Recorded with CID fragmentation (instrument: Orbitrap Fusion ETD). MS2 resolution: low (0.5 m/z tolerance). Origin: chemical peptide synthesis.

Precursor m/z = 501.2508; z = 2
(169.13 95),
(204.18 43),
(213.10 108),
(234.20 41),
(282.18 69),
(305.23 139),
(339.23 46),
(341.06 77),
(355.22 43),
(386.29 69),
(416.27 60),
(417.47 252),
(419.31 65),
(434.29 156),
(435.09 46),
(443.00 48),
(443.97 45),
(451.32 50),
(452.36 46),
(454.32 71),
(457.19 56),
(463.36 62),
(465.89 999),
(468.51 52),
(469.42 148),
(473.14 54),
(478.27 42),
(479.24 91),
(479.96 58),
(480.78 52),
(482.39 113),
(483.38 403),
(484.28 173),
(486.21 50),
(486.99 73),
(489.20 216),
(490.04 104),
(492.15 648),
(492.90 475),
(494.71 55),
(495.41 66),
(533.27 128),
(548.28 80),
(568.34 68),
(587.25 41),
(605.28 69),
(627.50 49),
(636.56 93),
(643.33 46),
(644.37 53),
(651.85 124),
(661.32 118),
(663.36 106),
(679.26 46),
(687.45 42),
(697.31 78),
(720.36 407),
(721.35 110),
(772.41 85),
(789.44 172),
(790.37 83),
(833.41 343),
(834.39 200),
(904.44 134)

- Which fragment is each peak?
  y_2 at 204.18; y_3 at 305.23; y_4 at 434.29; y_5 at 533.27; y_6 at 661.32; y_7 at 789.44; y_8 at 904.44; b_2 at 213.10; b_5 at 568.34; b_6 at 697.31; y_4-H2O at 416.27; y_6-H2O at 643.33; y_6-NH3 at 644.37; y_7-NH3 at 772.41; b_6-H2O at 679.26; precursor-H2O²⁺ at 492.15; y_7+i at 790.37

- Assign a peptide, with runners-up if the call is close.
  PDQQVETGK
P(correct): 99%

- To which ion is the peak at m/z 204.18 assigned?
  The peak at m/z 204.18 is the ion y_2, which here means the last 2 residues (GK), charge 1+.

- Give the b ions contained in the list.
  b2, b5 and b6.